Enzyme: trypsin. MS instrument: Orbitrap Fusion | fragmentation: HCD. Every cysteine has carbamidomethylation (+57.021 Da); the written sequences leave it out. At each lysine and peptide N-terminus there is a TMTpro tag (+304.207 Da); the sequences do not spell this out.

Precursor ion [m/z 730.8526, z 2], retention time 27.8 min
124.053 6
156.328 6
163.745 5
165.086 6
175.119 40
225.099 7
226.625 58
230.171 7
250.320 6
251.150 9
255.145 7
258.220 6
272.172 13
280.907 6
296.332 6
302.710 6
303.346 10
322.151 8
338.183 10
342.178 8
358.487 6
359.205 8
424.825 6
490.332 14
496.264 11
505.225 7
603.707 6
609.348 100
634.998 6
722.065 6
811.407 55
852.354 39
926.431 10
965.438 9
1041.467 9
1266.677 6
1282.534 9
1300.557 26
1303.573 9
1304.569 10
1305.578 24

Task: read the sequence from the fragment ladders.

The precursor ion (m/z 730.8526, charge 2+) has a neutral mass of 1459.691 Da.

y series, read from the C-terminus, beginning at water plus a proton (19.018):
y1 175.119: +156.101 = R
y2 272.172: +97.053 = P
y3 359.205: +87.033 = S
y4 496.264: +137.059 = H
y5 609.348: +113.084 = L/I
y7 811.407: +202.059 = maybe A + M, or D + S; order not shown
y8 926.431: +115.024 = D
y9 1041.467: +115.036 = D
Gap from the last y ion to MH+: 419.23 = D with the terminal +304.21

The b ladder begins at 1.007 (a proton) and is read from the N-terminus:
b 852.354: +851.347 = a stretch of undetermined residues
b 965.438: +113.084 = L/I

Reading, N- to C-terminus: DDD(202.059 Da)LHSPR (unresolved stretches are given as masses). L = Leu or Ile.

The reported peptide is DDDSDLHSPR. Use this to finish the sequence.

202.059 = SD (calculated 202.059)
Whole peptide: calculated 1459.686 Da, measured 1459.691.

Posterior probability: 99%
Fragment annotation:
- 609.348: y5
- 811.407: y7
- 175.119: y1
- 852.354: b5
- 272.172: y2
- 496.264: y4
- 338.183: internal-LHS
- 926.431: y8
- 1041.467: y9
- 251.150: internal-LH
- 965.438: b6
- 359.205: y3
- 342.178: y3-NH3
- 322.151: internal-HSP
- 255.145: y2-NH3
- 225.099: internal-HS